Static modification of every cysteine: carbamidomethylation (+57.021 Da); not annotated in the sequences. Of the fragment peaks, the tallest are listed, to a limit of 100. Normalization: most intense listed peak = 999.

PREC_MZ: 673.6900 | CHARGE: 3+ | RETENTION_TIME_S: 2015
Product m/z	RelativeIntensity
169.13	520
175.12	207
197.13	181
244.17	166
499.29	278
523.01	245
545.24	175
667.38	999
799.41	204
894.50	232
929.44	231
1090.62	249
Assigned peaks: 244.17 y2 | 499.29 y5 | 667.38 y7 | 894.50 y9 | 1090.62 y11 | 929.44 b9 | 169.13 internal PV-28 | 197.13 internal PV
Potential peptides:
1. QTGENTVAQPVVQPAPSAPK | very likely
Mods: none | Chemical formula: C87H143N25O30 | Calculated monoisotopic mass: 2018.0433 Da | Mass error: +2.4 ppm | Share of listed intensity explained: 77% | Protein's organism: Brucella abortus | Residues whose order the peaks leave open: Q1-Q9, P10-V11, V12-Q13, P14-A15, P16-A18, P19-K20

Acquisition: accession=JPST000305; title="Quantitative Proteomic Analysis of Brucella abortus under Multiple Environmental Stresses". The sample material stems from Brucella abortus. The sample: strain: 104-M; material: cells. Digested with trypsin. Mass spectrometer: Q Exactive.